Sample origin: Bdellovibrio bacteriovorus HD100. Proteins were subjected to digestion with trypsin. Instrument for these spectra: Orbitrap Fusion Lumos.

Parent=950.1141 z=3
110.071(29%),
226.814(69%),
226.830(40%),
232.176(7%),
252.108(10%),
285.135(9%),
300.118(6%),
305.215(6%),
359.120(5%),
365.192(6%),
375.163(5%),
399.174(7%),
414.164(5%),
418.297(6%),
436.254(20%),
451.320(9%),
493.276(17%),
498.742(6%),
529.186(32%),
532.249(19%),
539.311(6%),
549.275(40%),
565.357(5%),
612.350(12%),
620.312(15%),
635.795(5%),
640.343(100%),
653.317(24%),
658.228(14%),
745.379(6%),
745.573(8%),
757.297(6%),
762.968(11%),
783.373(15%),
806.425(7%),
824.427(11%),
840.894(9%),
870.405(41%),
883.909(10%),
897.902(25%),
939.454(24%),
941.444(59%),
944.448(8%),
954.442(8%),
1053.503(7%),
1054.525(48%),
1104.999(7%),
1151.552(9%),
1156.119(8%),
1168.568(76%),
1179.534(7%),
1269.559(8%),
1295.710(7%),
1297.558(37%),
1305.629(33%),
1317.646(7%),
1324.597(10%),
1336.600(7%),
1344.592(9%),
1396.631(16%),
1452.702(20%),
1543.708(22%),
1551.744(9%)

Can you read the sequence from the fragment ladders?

The precursor, m/z 950.1141 with charge state 3+, has neutral mass 2847.320 Da.

With water plus a proton (19.018) as the starting point, the y ladder from the C-terminus reads:
y 549.275: +530.257 = an open gap
y 620.312: +71.037 = A
y 783.373: +163.061 = Y
y 870.405: +87.032 = S
y 941.444: +71.039 = A
y 1054.525: +113.081 = L/I
y 1168.568: +114.043 = N
y 1305.629: +137.061 = H
y 1452.702: +147.073 = F
Gap between the last y ion and the whole peptide (MH+): 1395.63 = an open gap

From a start of one proton (1.007), the b ions read from the N-terminal end:
b1 436.254: +435.247 = M with the terminal +304.21
b2 493.276: +57.022 = G
b3 640.343: +147.067 = F
b5 824.427: +184.084 = a gap (could be P + S, in either order)
b6 939.454: +115.027 = D
b 1053.503: +114.049 = maybe N, or G + G
b 1297.558: +244.055 = a gap (could be D + E, in either order)
b 1396.631: +99.073 = V
b 1543.708: +147.077 = F

Sequence with mass gaps: [+304.2071]-MGF(184.084 Da)D(114.049 Da)(244.055 Da)VFHNLASYA(530.257 Da). L is written for L/I.

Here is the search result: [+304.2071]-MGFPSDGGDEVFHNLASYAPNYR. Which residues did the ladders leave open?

The gap of 184.084 is PS, calculated 184.085.
The gap of 114.049 is GG, calculated 114.043.
The gap of 244.055 is DE, calculated 244.070.
The gap of 530.257 is PNYR, calculated 530.260.
The peptide's calculated mass is 2847.325 Da.

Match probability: 99%
Annotated peaks: 640.343 is b(3), 1168.568 is y(10), 941.444 is y(8), 1054.525 is y(9), 870.405 is y(7), 549.275 is y(4), 1297.558 is b(10), 1305.629 is y(11), 529.186 is int. PSDGGD, 110.071 is imm(H), 897.902 is b(14)^2+, 653.317 is y(11)^2+, 939.454 is b(6), 1543.708 is b(12), 1452.702 is y(12), 436.254 is b(1), 532.249 is y(4)-NH3, 493.276 is b(2), 1396.631 is b(11), 620.312 is y(5), 783.373 is y(6), 612.350 is a(3), 824.427 is b(5), 252.108 is int. HN, 285.135 is int. FH, 1551.744 is y(13), 1151.552 is y(10)-NH3, 954.442 is b(15)^2+, 944.448 is precursor-NH3^3+, 1104.999 is y(20)^2+, 806.425 is b(5)-H2O, 1053.503 is b(8), 399.174 is int. FHN, 305.215 is tag ion, 365.192 is int. HNL, 300.118 is int. PSD, 375.163 is int. PNY, 359.120 is int. GGDE